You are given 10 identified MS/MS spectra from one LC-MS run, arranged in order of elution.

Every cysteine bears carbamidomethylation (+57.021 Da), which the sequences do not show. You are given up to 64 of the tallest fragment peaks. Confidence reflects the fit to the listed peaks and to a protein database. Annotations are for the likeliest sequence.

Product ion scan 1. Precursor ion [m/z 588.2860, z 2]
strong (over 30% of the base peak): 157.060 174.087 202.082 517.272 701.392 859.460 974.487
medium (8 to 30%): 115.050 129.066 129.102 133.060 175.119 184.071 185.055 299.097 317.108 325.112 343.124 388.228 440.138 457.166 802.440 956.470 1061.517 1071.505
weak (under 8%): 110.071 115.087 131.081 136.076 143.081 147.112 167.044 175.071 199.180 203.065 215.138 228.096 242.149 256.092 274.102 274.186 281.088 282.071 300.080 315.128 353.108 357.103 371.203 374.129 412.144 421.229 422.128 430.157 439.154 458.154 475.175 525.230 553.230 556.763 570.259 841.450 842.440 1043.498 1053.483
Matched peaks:
| m/z | ion |
|---|---|
| 701.39 | y6 |
| 974.49 | y9 |
| 859.46 | y8 |
| 202.08 | b2 |
| 174.09 | a2 |
| 517.27 | y4 |
| 802.44 | y7 |
| 388.23 | y3 |
| 175.12 | y1 |
| 185.06 | b2-NH3 |
| 457.17 | b5-H2O |
| 184.07 | b2-H2O |
| 317.11 | b3 |
| 956.47 | y9-H2O |
| 299.10 | b3-H2O |
| 1061.52 | y10 |
| 300.08 | b3-NH3 |
| 841.45 | y8-H2O |
| 274.19 | y2 |
| 315.13 | internal AEN |
| 475.18 | b5 |
| 371.20 | y3-NH3 |
| 458.15 | b5-NH3 |
| 256.09 | internal DGT-H2O |
| 203.07 | internal SD |
| 274.10 | internal DGT |
| 421.23 | y8-H2O++ |
| 1043.50 | y10-H2O |
| 357.10 | b4-NH3 |
| 842.44 | y8-NH3 |
| 175.07 | internal SD-CO |
| 215.14 | internal TI |
| 374.13 | b4 |
Call: NSDGTIAENVR
How sure: high
Formula: C46H78N16O20; Monoisotopic mass: 1174.5578 Da; Explained intensity: 73%; Organism: Dictyostelium discoideum

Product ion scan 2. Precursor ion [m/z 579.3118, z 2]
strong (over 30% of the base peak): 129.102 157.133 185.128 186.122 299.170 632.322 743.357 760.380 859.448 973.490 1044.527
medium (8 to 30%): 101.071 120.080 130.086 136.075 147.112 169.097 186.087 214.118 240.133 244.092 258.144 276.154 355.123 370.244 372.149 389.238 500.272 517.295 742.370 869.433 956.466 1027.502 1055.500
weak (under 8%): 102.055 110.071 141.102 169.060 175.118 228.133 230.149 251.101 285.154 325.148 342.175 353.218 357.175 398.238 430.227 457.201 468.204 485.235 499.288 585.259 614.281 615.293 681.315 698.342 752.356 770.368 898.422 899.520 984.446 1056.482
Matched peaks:
| m/z | ion |
|---|---|
| 157.13 | a2 |
| 185.13 | b2 |
| 973.49 | y8 |
| 760.38 | y6 |
| 299.17 | b3 |
| 1044.53 | y9 |
| 186.12 | internal NV-CO |
| 859.45 | y7 |
| 632.32 | y5 |
| 743.36 | y6-NH3 |
| 129.10 | y1-H2O |
| 147.11 | y1 |
| 517.30 | y4 |
| 186.09 | internal AN |
| 258.14 | y2-H2O |
| 1027.50 | y9-NH3 |
| 956.47 | y8-NH3 |
| 389.24 | y3 |
| 130.09 | y1-NH3 |
| 370.24 | a4 |
| 276.15 | y2 |
| 214.12 | internal NV |
| 742.37 | y6-H2O |
| 500.27 | y4-NH3 |
| 244.09 | internal QD |
| 372.15 | internal QDQ |
| 101.07 | Q immonium |
| 398.24 | b4 |
| 285.15 | internal ANV |
| 752.36 | b7-NH3 |
| 485.24 | internal QDQL |
| 499.29 | y4-H2O |
| 228.13 | internal VQ |
| 102.06 | E immonium |
| 357.18 | internal DQL |
| 342.18 | internal NVQ |
| 615.29 | y5-NH3 |
| 457.20 | internal NVQD |
| 430.23 | y7++ |
Call: IANVQDQLEK
How sure: high
Formula: C49H84N14O18; Monoisotopic mass: 1156.6088 Da; Explained intensity: 86%; Organism: Dictyostelium discoideum

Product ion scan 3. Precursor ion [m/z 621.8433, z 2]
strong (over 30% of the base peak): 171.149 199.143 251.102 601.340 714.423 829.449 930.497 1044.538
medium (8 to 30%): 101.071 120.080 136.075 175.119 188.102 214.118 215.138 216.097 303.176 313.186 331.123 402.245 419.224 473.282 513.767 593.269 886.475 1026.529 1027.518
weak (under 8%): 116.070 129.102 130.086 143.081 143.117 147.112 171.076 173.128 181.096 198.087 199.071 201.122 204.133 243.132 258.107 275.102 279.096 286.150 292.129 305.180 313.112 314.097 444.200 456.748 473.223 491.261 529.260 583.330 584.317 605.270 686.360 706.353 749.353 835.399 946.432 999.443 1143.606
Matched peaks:
| m/z | ion |
|---|---|
| 171.15 | a2 |
| 1044.54 | y9 |
| 601.34 | y5 |
| 199.14 | b2 |
| 714.42 | y6 |
| 829.45 | y7 |
| 930.50 | y8 |
| 473.28 | y4 |
| 216.10 | internal NT |
| 175.12 | y1 |
| 1027.52 | y9-NH3 |
| 303.18 | y2 |
| 513.77 | y9-H2O++ |
| 402.25 | y3 |
| 1026.53 | y9-H2O |
| 313.19 | b3 |
| 331.12 | internal NTD |
| 101.07 | Q immonium |
| 188.10 | internal NT-CO |
| 214.12 | internal VN |
| 584.32 | y5-NH3 |
| 286.15 | y2-NH3 |
| 529.26 | b5 |
| 198.09 | internal NT-H2O |
| 313.11 | internal NTD-H2O |
| 1143.61 | y10 |
| 456.75 | y8-H2O++ |
Call: VVNTDIQAVQR
How sure: high
Formula: C52H91N17O18; Monoisotopic mass: 1241.6728 Da; Explained intensity: 71%; Organism: Dictyostelium discoideum

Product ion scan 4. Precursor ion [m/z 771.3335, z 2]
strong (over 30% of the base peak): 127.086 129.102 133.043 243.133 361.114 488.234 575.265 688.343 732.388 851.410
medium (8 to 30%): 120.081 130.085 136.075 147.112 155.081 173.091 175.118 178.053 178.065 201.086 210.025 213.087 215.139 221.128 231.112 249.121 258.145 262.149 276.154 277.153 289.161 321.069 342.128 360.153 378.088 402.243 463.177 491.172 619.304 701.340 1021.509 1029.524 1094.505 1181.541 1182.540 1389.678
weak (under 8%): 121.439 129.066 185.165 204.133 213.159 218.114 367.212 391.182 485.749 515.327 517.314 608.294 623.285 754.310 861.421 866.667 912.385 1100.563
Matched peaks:
| m/z | ion |
|---|---|
| 488.23 | y4 |
| 851.41 | y7 |
| 575.27 | y5 |
| 133.04 | C(cam) immonium |
| 361.11 | b3 |
| 688.34 | y6 |
| 129.10 | y1-H2O |
| 276.15 | y2 |
| 1021.51 | y9 |
| 136.08 | Y immonium |
| 173.09 | a2 |
| 378.09 | internal CCG |
| 147.11 | y1 |
| 1182.54 | y10 13C |
| 1181.54 | y10 |
| 201.09 | b2 |
| 491.17 | internal CCGI |
| 213.09 | internal PD |
| 277.15 | internal IY |
| 342.13 | internal PDE |
| 130.09 | y1-NH3 |
| 321.07 | internal CC |
| 258.15 | y2-H2O |
| 391.18 | y3 |
Call: AECCGIYLSPDEK
How sure: high
Formula: C64H100N16O24S2; Monoisotopic mass: 1540.6538 Da; Explained intensity: 56%; Organism: Dictyostelium discoideum

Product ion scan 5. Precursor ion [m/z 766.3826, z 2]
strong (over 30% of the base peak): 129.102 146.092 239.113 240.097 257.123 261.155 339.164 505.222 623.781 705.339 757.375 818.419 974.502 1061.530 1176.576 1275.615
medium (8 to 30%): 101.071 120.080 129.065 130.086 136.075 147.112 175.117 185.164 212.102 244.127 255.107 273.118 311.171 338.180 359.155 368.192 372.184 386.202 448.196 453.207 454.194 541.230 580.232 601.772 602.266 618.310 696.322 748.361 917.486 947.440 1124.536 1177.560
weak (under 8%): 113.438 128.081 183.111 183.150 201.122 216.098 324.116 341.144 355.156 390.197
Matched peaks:
| m/z | ion |
|---|---|
| 757.38 | precursor-H2O++ |
| 705.34 | y6 |
| 240.10 | b2-NH3 |
| 818.42 | y7 |
| 1176.58 | y11 |
| 129.10 | y1-H2O |
| 239.11 | b2-H2O |
| 261.16 | y2 |
| 339.16 | b3-NH3 |
| 974.50 | y9 |
| 1061.53 | y10 |
| 257.12 | b2 |
| 505.22 | y4 |
| 147.11 | y1 |
| 453.21 | b4-H2O |
| 338.18 | b3-H2O |
| 372.18 | y3-H2O |
| 454.19 | b4-NH3 |
| 696.32 | b7-H2O |
| 101.07 | a1 |
| 244.13 | y2-NH3 |
| 618.31 | y5 |
| 1124.54 | b11-H2O |
| 917.49 | y8 |
| 541.23 | b5-NH3 |
| 359.16 | internal VDSG |
| 130.09 | y1-NH3 |
| 183.11 | internal IS-H2O |
| 201.12 | internal IS |
| 390.20 | y3 |
Call: QQVDSGVISLDENK
How sure: high
Formula: C63H106N18O26; Monoisotopic mass: 1530.7526 Da; Explained intensity: 70%; Organism: Dictyostelium discoideum

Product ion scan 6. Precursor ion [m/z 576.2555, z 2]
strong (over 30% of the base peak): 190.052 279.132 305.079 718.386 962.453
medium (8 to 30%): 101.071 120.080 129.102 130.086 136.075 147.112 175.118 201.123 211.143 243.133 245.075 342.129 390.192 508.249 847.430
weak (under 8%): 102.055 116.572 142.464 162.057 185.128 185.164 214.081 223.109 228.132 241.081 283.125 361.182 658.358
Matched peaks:
| m/z | ion |
|---|---|
| 718.39 | y6 |
| 190.05 | b1 |
| 962.45 | y8 |
| 305.08 | b2 |
| 245.08 | internal DE |
| 120.08 | F immonium |
| 175.12 | y1 |
| 508.25 | y4 |
| 342.13 | internal DEP |
| 211.14 | internal PL |
| 847.43 | y7 |
| 102.06 | E immonium |
| 241.08 | b2-CH4SO |
| 361.18 | y3 |
| 162.06 | a1 |
Call: [Acetyl]-M[Oxidation]DEPLFGER
How sure: high
Formula: C49H74N12O18S; Monoisotopic mass: 1150.4965 Da; Explained intensity: 63%; Organism: Dictyostelium discoideum

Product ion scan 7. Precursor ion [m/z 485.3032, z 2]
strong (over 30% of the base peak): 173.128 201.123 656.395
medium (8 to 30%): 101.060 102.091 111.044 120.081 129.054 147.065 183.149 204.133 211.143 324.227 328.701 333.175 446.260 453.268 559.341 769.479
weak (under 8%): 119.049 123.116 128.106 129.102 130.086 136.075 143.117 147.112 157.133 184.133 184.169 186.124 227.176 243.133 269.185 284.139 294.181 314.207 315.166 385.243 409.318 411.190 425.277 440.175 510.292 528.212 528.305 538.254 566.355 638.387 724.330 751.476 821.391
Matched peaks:
| m/z | ion |
|---|---|
| 173.13 | a2 |
| 656.40 | y6 |
| 201.12 | b2 |
| 328.70 | y6++ |
| 769.48 | y7 |
| 446.26 | y4 |
| 211.14 | internal LP |
| 453.27 | internal PLLE |
| 324.23 | internal ILP |
| 333.18 | y3 |
| 183.15 | internal LP-CO |
| 204.13 | y2 |
| 559.34 | y5 |
| 315.17 | y3-H2O |
| 129.10 | y1-H2O |
| 147.11 | y1 |
| 385.24 | y7++ |
| 638.39 | y6-H2O |
| 130.09 | y1-NH3 |
| 314.21 | b3 |
| 510.29 | internal PLLEG |
| 243.13 | internal LE |
| 186.12 | y2-H2O |
| 227.18 | internal IL |
Call: SILPLLEGK
How sure: high
Formula: C45H80N10O13; Monoisotopic mass: 968.5906 Da; Explained intensity: 74%; Organism: Dictyostelium discoideum

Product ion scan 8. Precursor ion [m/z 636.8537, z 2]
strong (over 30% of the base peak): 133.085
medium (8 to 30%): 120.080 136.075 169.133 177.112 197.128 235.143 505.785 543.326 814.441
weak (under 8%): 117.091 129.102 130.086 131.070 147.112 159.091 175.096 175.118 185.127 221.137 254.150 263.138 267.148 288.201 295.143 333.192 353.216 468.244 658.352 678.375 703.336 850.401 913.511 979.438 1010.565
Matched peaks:
| m/z | ion |
|---|---|
| 814.44 | y7 |
| 543.33 | y4 |
| 136.08 | Y immonium |
| 235.14 | a2 |
| 505.79 | y9++ |
| 1010.57 | y9 |
| 913.51 | y8 |
| 333.19 | y2 |
| 468.24 | internal PVGVD |
| 263.14 | b2 |
| 147.11 | y1 |
| 658.35 | y5 |
| 254.15 | internal PVG |
| 129.10 | y1-H2O |
| 159.09 | W immonium |
| 130.09 | y1-NH3 |
| 353.22 | internal PVGV |
Call: VYPVGVDPLWK
How sure: high
Formula: C63H93N13O15; Monoisotopic mass: 1271.6914 Da; Explained intensity: 37%; Organism: Dictyostelium discoideum

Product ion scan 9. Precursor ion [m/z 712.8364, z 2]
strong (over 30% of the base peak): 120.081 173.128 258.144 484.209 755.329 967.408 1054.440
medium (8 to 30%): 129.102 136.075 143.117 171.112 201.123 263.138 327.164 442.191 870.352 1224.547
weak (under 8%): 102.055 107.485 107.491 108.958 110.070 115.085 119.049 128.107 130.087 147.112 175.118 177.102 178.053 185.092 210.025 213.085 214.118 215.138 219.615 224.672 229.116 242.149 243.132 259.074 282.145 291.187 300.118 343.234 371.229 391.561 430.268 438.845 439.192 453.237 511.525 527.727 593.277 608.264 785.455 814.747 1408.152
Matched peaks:
| m/z | ion |
|---|---|
| 967.41 | y7 |
| 258.14 | b3 |
| 173.13 | a2 |
| 1054.44 | y8 |
| 484.21 | y7++ |
| 120.08 | F immonium |
| 755.33 | y5 |
| 201.12 | b2 |
| 1224.55 | y10 |
| 143.12 | internal LG-CO |
| 171.11 | internal LG |
| 870.35 | y6 |
| 343.23 | a4 |
| 175.12 | y1 |
| 527.73 | y8++ |
| 371.23 | b4 |
| 608.26 | y4 |
| 185.09 | internal SP |
| 213.09 | internal PD |
| 300.12 | internal SPD |
Call: SLGLSPDFCLCR
How sure: high
Formula: C60H97N17O19S2; Monoisotopic mass: 1423.6588 Da; Explained intensity: 74%; Organism: Dictyostelium discoideum

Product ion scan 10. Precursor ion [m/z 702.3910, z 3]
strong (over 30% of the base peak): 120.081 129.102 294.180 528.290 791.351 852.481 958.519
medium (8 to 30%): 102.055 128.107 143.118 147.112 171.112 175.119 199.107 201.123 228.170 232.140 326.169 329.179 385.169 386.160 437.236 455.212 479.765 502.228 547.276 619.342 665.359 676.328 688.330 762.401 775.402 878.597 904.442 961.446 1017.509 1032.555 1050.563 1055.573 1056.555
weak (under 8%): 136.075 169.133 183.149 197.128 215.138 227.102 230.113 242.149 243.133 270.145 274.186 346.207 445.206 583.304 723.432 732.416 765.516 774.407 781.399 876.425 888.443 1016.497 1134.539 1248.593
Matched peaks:
| m/z | ion |
|---|---|
| 528.29 | y9++ |
| 120.08 | F immonium |
| 129.10 | y1-H2O |
| 294.18 | y2 |
| 958.52 | y8 |
| 852.48 | b8 |
| 1055.57 | y9 |
| 479.77 | y8++ |
| 619.34 | y5 |
| 147.11 | y1 |
| 171.11 | b2 |
| 143.12 | a2 |
| 326.17 | internal PVE |
| 437.24 | internal PPEL |
| 455.21 | internal PVEE |
| 102.06 | E immonium |
| 199.11 | internal PT |
| 228.17 | internal VK |
| 243.13 | internal EL |
| 732.42 | y6 |
| 169.13 | internal PV-CO |
| 197.13 | internal PV |
| 723.43 | b7 |
| 215.14 | internal EL-CO |
| 227.10 | internal EP |
Call: GLVKPVEEPTPPELPLDFK
How sure: high
Formula: C99H157N21O29; Monoisotopic mass: 2104.1456 Da; Explained intensity: 56%; Organism: Dictyostelium discoideum

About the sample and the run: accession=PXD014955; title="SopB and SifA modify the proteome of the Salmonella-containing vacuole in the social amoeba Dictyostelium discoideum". Species listed for the study: Dictyostelium discoideum and Salmonella enterica subsp. enterica serovar Typhimurium str. 14028S. Vacuole-enriched fractions run on NuPAGE 4-12% gel, each lane cut into 10 slices, reduced, alkylated, in-gel trypsin digestion, C18 desalting; nano-LC (EASY-nLC 1000, 15 cm C18, 30 min gradient) on Q Exactive Plus, DDA top-10 HCD. Sample conditions: fraction: gel slice 4. The protease used was trypsin. The data were collected using HCD fragmentation.